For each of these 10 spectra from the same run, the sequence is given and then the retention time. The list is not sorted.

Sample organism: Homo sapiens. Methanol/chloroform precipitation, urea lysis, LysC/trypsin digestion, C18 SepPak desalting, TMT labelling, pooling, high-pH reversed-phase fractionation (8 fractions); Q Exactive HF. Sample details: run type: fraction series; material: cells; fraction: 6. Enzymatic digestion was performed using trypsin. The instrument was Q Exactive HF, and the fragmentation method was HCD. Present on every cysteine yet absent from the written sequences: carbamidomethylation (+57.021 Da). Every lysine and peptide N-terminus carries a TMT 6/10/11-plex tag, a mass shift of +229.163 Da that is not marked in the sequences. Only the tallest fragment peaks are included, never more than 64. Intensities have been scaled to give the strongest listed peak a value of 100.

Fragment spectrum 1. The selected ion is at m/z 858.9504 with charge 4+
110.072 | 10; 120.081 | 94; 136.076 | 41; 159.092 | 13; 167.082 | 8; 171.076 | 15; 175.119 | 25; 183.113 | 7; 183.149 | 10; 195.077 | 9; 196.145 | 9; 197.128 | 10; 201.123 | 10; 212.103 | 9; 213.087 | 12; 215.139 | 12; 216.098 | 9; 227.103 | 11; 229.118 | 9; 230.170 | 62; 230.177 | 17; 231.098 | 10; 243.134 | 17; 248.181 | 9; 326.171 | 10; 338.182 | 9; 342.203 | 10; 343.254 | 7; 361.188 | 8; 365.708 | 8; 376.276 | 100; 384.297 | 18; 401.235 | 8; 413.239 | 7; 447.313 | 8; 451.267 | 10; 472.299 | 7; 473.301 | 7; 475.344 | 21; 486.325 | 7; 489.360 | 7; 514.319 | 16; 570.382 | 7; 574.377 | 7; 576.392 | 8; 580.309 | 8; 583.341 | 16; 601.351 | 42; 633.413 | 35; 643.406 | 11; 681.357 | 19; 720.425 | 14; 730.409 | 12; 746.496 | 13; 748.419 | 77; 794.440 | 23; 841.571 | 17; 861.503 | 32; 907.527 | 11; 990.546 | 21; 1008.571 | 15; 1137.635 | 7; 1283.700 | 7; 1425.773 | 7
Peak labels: 120.081 [F immonium] | 748.419 [b5] | 230.170 [whole tag] | 601.351 [b4] | 136.076 [Y immonium] | 861.503 [b6] | 175.119 [y1] | 794.440 [y6] | 990.546 [b7] | 681.357 [y5] | 243.134 [int. IE] | 514.319 [b3] | 583.341 [b4-18] | 1008.571 [y8] | 720.425 [a5] | 730.409 [b5-18] | 215.139 [int. TI] | 213.087 [int. ET-18] | 907.527 [y7] | 451.267 [y3] | 197.128 [int. TI-18] | 231.098 [int. ET] | 201.123 [int. LS] | 216.098 [int. TN] | 229.118 [int. LD] | 338.182 [y2] | 580.309 [y4] | 401.235 [b2] | 1425.773 [y12] | 183.113 [int. LS-18] | 1283.700 [y10] | 486.325 [a3]
Best candidate: NGLSFIETSALDSTNVEAAFQTILTEIYR
Est. probability: 0.99
Elution time: 129.0 minutes

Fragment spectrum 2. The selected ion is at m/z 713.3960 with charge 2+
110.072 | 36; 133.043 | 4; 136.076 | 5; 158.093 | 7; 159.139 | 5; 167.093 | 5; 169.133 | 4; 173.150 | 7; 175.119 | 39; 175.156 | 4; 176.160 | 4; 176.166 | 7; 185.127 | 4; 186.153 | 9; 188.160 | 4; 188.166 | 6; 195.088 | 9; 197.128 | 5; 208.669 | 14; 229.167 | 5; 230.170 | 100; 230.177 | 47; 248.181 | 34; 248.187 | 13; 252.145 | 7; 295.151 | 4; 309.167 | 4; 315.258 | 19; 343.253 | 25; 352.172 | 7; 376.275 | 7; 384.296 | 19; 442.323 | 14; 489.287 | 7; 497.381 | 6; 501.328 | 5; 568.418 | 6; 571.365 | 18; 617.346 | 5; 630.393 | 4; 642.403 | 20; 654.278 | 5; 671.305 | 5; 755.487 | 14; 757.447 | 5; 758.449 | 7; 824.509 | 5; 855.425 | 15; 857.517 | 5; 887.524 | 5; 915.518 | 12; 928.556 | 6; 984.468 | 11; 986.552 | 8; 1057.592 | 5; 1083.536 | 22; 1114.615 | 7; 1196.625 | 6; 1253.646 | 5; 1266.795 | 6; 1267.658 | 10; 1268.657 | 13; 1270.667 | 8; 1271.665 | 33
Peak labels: 230.170 [whole tag] | 175.119 [y1] | 110.072 [H immonium] | 343.253 [b1] | 1083.536 [y10] | 642.403 [b4] | 315.258 [a1] | 571.365 [b3] | 855.425 [y8] | 755.487 [b5] | 442.323 [b2] | 915.518 [b6] | 984.468 [y9] | 986.552 [b7] | 1114.615 [b9] | 158.093 [y1-17] | 352.172 [y3-17] | 654.278 [y6-17] | 671.305 [y6] | 887.524 [a6] | 1057.592 [b8] | 295.151 [y2-17] | 133.043 [C(cam) immonium]
Best candidate: LVEALCAAGHR
Est. probability: 0.99
Elution time: 58.5 minutes

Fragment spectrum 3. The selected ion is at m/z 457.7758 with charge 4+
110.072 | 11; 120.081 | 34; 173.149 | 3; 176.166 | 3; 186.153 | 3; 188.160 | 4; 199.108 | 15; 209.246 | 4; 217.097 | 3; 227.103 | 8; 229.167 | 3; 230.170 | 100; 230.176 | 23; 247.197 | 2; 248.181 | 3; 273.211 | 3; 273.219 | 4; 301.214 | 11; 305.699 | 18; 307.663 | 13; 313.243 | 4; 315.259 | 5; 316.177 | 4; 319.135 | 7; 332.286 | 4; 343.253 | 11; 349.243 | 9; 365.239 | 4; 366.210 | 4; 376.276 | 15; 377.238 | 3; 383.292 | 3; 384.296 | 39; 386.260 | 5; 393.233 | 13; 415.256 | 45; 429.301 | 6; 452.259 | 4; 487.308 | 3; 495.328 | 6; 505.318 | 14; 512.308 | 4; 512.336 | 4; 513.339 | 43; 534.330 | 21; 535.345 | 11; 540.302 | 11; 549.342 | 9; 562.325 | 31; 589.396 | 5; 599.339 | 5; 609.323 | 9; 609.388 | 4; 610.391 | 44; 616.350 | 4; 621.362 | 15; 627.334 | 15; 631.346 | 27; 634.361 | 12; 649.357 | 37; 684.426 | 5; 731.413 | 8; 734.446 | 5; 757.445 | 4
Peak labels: 230.170 [whole tag] | 120.081 [F immonium] | 627.334 [b3] | 376.276 [y1] | 505.318 [y2] | 393.233 [b1] | 634.361 [y3] | 540.302 [b2] | 549.342 [b5^2] | 609.323 [b3-18] | 731.413 [y4] | 599.339 [a3] | 616.350 [y3-18] | 365.239 [a1] | 512.308 [a2] | 366.210 [y4^2] | 487.308 [y2-18]
Best candidate: YFSLKPEEK
Est. probability: 0.99
Elution time: 70.4 minutes

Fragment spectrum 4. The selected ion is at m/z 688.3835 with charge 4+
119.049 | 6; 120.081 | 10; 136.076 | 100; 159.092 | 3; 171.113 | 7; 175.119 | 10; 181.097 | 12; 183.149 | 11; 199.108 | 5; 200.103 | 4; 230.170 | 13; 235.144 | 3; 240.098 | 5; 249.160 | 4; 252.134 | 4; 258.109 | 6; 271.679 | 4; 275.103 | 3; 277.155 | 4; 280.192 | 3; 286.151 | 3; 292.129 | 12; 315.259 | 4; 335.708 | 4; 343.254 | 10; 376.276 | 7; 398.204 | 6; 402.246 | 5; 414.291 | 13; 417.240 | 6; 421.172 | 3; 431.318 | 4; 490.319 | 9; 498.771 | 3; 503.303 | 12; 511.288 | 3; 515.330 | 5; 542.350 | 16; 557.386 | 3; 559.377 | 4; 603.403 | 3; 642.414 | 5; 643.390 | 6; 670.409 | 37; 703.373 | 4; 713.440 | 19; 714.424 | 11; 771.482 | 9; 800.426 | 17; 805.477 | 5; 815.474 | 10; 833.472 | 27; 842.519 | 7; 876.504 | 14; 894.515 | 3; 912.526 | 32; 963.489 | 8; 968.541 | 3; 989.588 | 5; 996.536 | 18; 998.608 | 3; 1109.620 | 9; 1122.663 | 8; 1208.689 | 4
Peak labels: 136.076 [Y immonium] | 670.409 [b4] | 912.526 [y8] | 833.472 [b5] | 996.536 [b6] | 542.350 [b3] | 230.170 [whole tag] | 414.291 [b2] | 181.097 [int. PT-18] | 292.129 [int. QY] | 714.424 [y6] | 175.119 [y1] | 343.254 [b1] | 815.474 [y7] | 1109.620 [b7] | 1122.663 [y10] | 171.113 [int. PT-28] | 398.204 [int. PTAQ] | 258.109 [int. QE] | 643.390 [y5] | 515.330 [y4] | 199.108 [int. PT] | 805.477 [a5] | 642.414 [a4] | 240.098 [int. QE-18] | 402.246 [y3] | 1208.689 [b8] | 249.160 [int. YL-28] | 315.259 [a1] | 200.103 [int. AQ] | 277.155 [int. YL] | 894.515 [y8-18] | 421.172 [int. YQE] | 968.541 [a6] | 286.151 [y2-17] | 511.288 [int. PTAQL]
Best candidate: LAQQYYLVYQEPIPTAQLVQR
Est. probability: 0.99
Likely co-fragmented peptide: SSVPLYLIYPSVENVR/3 at m/z 689.06, with 503.303 [b3] | 703.373 [y6] | 713.440 [b5] | 800.426 [y7] | 876.504 [b6] | 963.489 [y8] | 989.588 [b7]
Elution time: 122.4 minutes

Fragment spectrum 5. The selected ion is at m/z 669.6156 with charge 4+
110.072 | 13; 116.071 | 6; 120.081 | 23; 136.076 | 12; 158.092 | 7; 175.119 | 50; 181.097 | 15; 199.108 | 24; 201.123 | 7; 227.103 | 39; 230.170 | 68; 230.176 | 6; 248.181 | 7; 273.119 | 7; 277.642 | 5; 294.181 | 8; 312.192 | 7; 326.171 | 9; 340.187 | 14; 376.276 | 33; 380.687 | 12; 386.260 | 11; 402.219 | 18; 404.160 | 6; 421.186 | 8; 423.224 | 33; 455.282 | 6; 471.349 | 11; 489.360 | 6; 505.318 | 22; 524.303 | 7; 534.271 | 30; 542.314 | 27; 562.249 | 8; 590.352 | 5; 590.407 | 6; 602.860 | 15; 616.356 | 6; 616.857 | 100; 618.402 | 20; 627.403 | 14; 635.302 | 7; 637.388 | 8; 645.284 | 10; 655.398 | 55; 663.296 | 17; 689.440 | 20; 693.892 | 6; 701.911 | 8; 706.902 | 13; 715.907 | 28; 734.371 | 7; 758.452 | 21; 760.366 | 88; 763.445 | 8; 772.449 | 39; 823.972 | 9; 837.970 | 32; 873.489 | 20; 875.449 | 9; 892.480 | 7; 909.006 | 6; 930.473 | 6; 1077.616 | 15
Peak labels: 616.857 [b7^2] | 760.366 [y6] | 230.170 [whole tag] | 175.119 [y1] | 772.449 [b10^2] | 227.103 [int. PE] | 837.970 [b11^2] | 534.271 [y4] | 715.907 [b9^2] | 199.108 [int. PT] | 873.489 [b12^2] | 402.219 [b2] | 663.296 [b4] | 181.097 [int. PT-18] | 340.187 [int. PEI] | 706.902 [b9-18^2] | 380.687 [y6^2] | 471.349 [int. LK] | 645.284 [b4-18] | 326.171 [int. VPE] | 875.449 [b6] | 421.186 [y3] | 763.445 [b10-18^2] | 294.181 [int. PTL-18] | 562.249 [b3] | 635.302 [a4] | 158.092 [y1-17] | 273.119 [y2-17] | 892.480 [y14-17^2] | 201.123 [int. TV] | 312.192 [int. PTL] | 404.160 [y3-17] | 909.006 [b13^2] | 930.473 [y8]
Best candidate: GDCTVLKPTLMAAVPEIMDR
Est. probability: 0.99
Elution time: 123.2 minutes

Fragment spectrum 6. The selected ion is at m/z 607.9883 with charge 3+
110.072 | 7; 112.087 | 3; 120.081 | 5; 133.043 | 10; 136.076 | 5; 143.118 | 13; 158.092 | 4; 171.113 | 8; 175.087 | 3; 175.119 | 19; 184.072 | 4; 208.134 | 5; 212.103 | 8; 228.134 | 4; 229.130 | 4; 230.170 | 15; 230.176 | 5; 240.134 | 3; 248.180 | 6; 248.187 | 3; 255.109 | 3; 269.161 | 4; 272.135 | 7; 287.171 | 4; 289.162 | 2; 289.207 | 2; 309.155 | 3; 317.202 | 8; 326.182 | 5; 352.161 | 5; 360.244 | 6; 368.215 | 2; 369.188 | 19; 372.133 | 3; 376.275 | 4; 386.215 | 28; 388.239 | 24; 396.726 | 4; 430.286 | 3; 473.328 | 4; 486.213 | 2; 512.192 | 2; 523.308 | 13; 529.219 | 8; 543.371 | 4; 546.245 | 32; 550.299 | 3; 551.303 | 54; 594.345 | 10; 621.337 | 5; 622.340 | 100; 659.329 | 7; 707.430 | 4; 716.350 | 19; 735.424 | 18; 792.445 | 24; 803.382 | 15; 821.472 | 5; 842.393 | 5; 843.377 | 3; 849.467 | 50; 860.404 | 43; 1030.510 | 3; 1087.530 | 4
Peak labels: 622.340 [b4] | 551.303 [b3] | 849.467 [b7] | 860.404 [y8] | 546.245 [y4] | 386.215 [y3] | 792.445 [b6] | 388.239 [b2] | 175.119 [y1] | 716.350 [y6] | 369.188 [y3-17] | 735.424 [b5] | 803.382 [y7] | 230.170 [whole tag] | 523.308 [a3] | 143.118 [int. LG-28] | 594.345 [a4] | 133.043 [C(cam) immonium] | 171.113 [int. LG] | 317.202 [b1] | 212.103 [int. PN] | 529.219 [y4-17] | 659.329 [y5] | 272.135 [y2-17] | 360.244 [a2] | 136.076 [Y immonium] | 821.472 [a7] | 842.393 [y8-18] | 158.092 [y1-17] | 707.430 [a5] | 1087.530 [y11] | 228.134 [int. LGG] | 372.133 [int. CPN] | 112.087 [R-17 immonium] | 843.377 [y8-17] | 1030.510 [y10] | 289.162 [y2] | 289.207 [a1]
Best candidate: SAYALGGLGSGICPNR
Est. probability: 0.99
Elution time: 75.2 minutes

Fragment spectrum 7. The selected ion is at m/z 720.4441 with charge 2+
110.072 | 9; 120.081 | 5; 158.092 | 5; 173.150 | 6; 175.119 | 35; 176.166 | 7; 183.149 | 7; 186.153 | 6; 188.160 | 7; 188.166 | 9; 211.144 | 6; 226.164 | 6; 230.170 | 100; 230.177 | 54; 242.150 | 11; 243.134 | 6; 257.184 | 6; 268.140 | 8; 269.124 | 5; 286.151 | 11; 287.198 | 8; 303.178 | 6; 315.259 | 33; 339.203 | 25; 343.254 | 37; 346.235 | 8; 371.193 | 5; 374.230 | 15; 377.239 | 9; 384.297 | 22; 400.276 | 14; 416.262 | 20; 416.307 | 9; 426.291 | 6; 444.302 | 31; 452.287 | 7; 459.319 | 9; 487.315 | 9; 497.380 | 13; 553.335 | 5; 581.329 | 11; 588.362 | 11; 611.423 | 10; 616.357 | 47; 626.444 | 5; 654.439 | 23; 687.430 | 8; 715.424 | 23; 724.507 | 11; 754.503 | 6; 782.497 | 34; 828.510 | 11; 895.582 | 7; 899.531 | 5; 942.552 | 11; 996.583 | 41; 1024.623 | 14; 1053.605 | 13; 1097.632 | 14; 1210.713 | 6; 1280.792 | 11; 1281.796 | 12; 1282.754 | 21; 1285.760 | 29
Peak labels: 230.170 [whole tag] | 996.583 [y8] | 343.254 [b1] | 175.119 [y1] | 782.497 [b5] | 315.259 [a1] | 444.302 [b2] | 339.203 [int. PLQ] | 654.439 [b4] | 416.262 [y3] | 1024.623 [b7] | 1097.632 [y9] | 581.329 [int. PLQLE] | 286.151 [y2-17] | 416.307 [a2] | 452.287 [int. PLQL] | 895.582 [b6] | 426.291 [b2-18] | 754.503 [a5] | 303.178 [y2] | 371.193 [int. QLE] | 626.444 [a4] | 899.531 [y7] | 158.092 [y1-17]
Best candidate: LTPLQLEIQR
Est. probability: 0.99
Elution time: 90.8 minutes

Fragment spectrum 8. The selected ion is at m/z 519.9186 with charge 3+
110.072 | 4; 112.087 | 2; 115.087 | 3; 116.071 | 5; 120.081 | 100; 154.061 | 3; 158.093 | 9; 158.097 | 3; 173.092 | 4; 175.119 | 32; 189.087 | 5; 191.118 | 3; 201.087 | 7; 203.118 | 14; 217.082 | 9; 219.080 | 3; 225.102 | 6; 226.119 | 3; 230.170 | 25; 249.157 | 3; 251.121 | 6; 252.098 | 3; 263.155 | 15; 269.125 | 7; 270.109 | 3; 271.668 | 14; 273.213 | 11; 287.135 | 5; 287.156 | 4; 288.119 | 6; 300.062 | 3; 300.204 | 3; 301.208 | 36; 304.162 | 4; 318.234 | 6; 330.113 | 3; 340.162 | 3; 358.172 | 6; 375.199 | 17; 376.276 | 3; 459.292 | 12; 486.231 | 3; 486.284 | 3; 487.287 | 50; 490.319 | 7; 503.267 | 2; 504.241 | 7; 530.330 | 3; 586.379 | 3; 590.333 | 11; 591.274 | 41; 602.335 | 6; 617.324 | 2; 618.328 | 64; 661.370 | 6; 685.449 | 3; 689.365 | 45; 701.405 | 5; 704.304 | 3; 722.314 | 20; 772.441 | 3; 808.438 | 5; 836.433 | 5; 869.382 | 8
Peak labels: 120.081 [F immonium] | 618.328 [b3] | 487.287 [b2] | 689.365 [b4] | 591.274 [y5] | 301.208 [b1] | 175.119 [y1] | 230.170 [whole tag] | 722.314 [y6] | 375.199 [y3] | 459.292 [a2] | 273.213 [a1] | 590.333 [a3] | 217.082 [int. SE] | 158.093 [y1-17] | 869.382 [y7] | 201.087 [int. EA] | 504.241 [y4] | 661.370 [a4] | 288.119 [int. SEA] | 358.172 [y3-17] | 836.433 [b5] | 189.087 [int. SE-28] | 808.438 [a5] | 287.135 [y2-17] | 173.092 [int. EA-28] | 304.162 [y2] | 704.304 [y6-18] | 270.109 [int. SEA-18] | 219.080 [int. MS] | 486.231 [y4-18] | 112.087 [R-17 immonium]
Best candidate: AWMAFMSEAER
Est. probability: 0.99
Elution time: 111.1 minutes

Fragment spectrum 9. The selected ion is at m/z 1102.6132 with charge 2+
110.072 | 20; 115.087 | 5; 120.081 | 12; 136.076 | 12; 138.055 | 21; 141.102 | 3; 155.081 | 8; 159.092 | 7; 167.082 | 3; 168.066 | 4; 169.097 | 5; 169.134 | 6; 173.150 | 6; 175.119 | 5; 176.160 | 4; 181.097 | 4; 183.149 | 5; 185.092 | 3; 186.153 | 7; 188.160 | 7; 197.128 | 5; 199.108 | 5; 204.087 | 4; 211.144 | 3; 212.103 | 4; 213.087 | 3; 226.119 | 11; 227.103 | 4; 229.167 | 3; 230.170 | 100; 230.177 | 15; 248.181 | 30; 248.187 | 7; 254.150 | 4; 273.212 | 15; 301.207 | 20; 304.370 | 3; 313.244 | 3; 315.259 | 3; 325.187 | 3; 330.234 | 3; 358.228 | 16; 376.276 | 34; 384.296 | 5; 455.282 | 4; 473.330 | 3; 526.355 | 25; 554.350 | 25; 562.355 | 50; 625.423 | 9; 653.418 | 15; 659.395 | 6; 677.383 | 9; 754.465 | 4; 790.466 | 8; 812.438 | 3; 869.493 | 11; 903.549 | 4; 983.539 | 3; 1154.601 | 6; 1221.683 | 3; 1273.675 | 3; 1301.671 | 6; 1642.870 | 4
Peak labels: 230.170 [whole tag] | 562.355 [y2] | 376.276 [y1] | 526.355 [a4] | 554.350 [b4] | 301.207 [b1] | 358.228 [b2] | 273.212 [a1] | 653.418 [b5] | 120.081 [F immonium] | 869.493 [b7] | 625.423 [a5] | 677.383 [y3] | 790.466 [y4] | 159.092 [W immonium] | 1154.601 [b10] | 1301.671 [b11] | 254.150 [int. GPV] | 1642.870 [b14] | 455.282 [b3] | 903.549 [y5] | 754.465 [b6] | 1221.683 [y8] | 983.539 [b8] | 330.234 [a2] | 1273.675 [a11]
Best candidate: AGPVVTDNGNFILDWK
Est. probability: 0.99
Elution time: 125.4 minutes

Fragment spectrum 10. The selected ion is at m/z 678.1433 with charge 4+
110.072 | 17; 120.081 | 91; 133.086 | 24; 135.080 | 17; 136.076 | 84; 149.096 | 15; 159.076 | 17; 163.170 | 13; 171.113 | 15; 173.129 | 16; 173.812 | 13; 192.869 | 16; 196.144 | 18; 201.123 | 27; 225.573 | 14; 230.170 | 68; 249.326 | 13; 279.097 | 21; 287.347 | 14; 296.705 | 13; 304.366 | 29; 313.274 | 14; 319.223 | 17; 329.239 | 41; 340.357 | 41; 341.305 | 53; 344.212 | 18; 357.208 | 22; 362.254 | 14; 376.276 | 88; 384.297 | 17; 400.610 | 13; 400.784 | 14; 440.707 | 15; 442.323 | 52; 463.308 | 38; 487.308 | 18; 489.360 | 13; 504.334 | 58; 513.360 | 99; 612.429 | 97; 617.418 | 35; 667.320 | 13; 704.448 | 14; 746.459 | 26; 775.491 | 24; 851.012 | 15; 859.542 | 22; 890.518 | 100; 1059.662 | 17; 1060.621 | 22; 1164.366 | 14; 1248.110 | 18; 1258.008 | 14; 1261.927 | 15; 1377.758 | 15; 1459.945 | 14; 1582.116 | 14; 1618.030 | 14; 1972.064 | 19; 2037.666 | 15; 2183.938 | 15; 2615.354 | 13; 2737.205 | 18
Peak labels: 890.518 [b6] | 513.360 [b3] | 612.429 [b4] | 120.081 [F immonium] | 376.276 [y1] | 136.076 [Y immonium] | 230.170 [whole tag] | 504.334 [y2] | 442.323 [b2] | 329.239 [b1] | 617.418 [y3] | 201.123 [int. IS] | 746.459 [y4] | 775.491 [b5] | 1060.621 [b8] | 859.542 [y5] | 279.097 [int. YD] | 487.308 [y2-17] | 159.076 [int. GT] | 1059.662 [y7] | 173.129 [int. IS-28] | 171.113 [int. AV]
Best candidate: VIAVYDLGGGTFDISILEIQK
Est. probability: 0.99
Elution time: 131.1 minutes